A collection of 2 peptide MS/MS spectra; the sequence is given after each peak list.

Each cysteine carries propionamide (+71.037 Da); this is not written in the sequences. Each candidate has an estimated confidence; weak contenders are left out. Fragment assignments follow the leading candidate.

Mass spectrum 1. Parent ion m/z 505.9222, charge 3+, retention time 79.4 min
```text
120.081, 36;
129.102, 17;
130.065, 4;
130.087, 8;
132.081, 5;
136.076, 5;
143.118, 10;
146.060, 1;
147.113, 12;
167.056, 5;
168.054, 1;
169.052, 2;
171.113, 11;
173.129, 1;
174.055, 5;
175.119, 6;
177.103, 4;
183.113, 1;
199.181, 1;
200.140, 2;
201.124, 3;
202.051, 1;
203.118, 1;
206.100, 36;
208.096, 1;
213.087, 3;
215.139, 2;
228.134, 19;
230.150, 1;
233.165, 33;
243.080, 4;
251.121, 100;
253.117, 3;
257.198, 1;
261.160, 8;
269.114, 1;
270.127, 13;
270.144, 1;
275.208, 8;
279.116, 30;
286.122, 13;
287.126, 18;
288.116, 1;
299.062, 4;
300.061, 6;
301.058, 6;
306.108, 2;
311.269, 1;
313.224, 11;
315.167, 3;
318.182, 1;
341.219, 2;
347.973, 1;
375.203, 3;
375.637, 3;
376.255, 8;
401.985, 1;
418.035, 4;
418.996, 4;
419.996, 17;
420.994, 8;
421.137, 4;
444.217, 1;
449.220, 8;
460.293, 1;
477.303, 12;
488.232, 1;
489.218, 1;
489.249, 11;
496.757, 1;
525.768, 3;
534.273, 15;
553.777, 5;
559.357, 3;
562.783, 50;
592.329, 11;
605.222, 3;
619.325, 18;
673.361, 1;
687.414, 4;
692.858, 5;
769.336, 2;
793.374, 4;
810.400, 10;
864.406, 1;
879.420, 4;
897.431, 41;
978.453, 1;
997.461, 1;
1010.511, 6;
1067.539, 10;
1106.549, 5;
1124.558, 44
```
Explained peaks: 147.113 y1 +K, 275.208 y2 +K, 376.255 y3 +T, 477.303 y4 +T, 592.329 y5 +D, 810.400 y6 +W(+31.99), 897.431 y7 +S, 1010.511 y8 +L, 1067.539 y9 +G, 534.273 y9²⁺, 1124.558 y10 +G, 562.783 y10²⁺, 692.858 y12²⁺ +FI, 279.116 b2 +MF, 449.220 b4 +IG, 619.325 b6 +GL, 129.102 y1-H2O, 130.087 y1-NH3, 257.198 y2-H2O, 230.150 y4-H2O²⁺, 793.374 y6-NH3, 879.420 y7-H2O, 496.757 y8-H2O²⁺, 1106.549 y10-H2O, 553.777 y10-H2O²⁺, 488.232 b5-H2O, 251.121 a2, 143.118 int. IG-CO, 171.113 int. IG, 173.129 int. LS-CO, 183.113 int. LS-H2O, 201.124 int. LS, 228.134 int. IGG, 233.165 int. FI-CO, 261.160 int. FI, 306.108 int. SW(+31.99), 315.167 int. GGLS, 318.182 int. FIG, 341.219 int. IGGL, 375.203 int. FIGG, 421.137 int. SW(+31.99)D, 120.081 imm F
Call: MFIGGLSW(+31.99)DTTKK 90%
Chemical formula: C68H106N16O21S | Precursor error: +0.6 ppm | Protein match: Heterogeneous nuclear ribonucleoprotein D0 (HNRNPD, Q14103) | Position in protein: 99-111 | Species: Homo sapiens

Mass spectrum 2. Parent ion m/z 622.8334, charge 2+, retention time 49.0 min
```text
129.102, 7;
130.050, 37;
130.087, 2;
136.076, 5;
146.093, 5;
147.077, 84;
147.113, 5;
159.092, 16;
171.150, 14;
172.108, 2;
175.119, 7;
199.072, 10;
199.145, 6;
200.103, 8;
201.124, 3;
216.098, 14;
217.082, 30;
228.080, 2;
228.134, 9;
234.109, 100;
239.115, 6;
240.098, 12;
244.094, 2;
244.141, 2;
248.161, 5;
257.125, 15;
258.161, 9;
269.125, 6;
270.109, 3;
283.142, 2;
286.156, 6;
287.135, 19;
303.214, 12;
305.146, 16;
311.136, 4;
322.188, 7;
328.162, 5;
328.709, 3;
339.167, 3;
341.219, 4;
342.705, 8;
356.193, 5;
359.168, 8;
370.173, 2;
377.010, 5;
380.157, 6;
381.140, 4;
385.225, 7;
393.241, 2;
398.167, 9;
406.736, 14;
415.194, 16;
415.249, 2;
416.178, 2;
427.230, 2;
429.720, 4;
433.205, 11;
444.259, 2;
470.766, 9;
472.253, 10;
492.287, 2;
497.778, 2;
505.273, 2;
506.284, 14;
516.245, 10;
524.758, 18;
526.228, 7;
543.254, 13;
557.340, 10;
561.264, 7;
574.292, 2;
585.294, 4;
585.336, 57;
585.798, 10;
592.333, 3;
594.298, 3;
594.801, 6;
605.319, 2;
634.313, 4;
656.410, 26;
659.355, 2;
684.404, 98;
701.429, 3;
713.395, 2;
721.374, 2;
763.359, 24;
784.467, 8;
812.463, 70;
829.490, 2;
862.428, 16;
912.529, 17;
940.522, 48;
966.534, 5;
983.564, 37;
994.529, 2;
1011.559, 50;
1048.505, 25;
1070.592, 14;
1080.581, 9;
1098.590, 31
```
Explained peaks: 147.077 y1 +Q, 234.109 y2 +S, 305.146 y3 +A, 433.205 y4 +Q, 561.264 y5 +Q, 244.141 b2 +SR, 359.168 b3 +D, 472.253 b4 +L, 585.336 b5 +L, 684.404 b6 +V, 342.705 b6²⁺, 812.463 b7 +Q, 406.736 b7²⁺, 940.522 b8 +Q, 470.766 b8²⁺, 1011.559 b9 +A, 506.284 b9²⁺, 1098.590 b10 +S, 130.050 y1-NH3, 216.098 y2-H2O, 217.082 y2-NH3, 287.135 y3-H2O, 415.194 y4-H2O, 416.178 y4-NH3, 543.254 y5-H2O, 994.529 b9-NH3, 1080.581 b10-H2O, 444.259 a4, 557.340 a5, 656.410 a6, 784.467 a7, 912.529 a8, 983.564 a9, 1070.592 a10, 172.108 int. QA-CO, 200.103 int. QA, 228.134 int. VQ, 257.125 int. QQ, 328.162 int. QQA, 341.219 int. LVQ, 356.193 int. VQQ, 427.230 int. VQQA
Call: SRDLLVQQASQ 99%
Chemical formula: C51H89N17O19 | Precursor error: +0.1 ppm | Protein match: Heterogeneous nuclear ribonucleoprotein U-like protein 2 (HNRNPUL2, Q1KMD3) | Position in protein: 507-517 | Species: Homo sapiens

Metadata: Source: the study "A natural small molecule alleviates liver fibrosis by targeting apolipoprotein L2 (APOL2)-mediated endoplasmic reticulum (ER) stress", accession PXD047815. Sample origin: Homo sapiens. The study examines the role of APOL2 in liver fibrosis and how a natural small molecule acting on APOL2-mediated ER stress relieves fibrosis. Immunoprecipitation-mass spectrometry with an anti-APOL2 antibody, against an IgG control, was used to find APOL2 interaction partners in TGF-β1-stimulated LX-2 hepatic stellate cells. enzyme=trypsin. The instrument in this experiment was Q Exactive; ions were fragmented by HCD.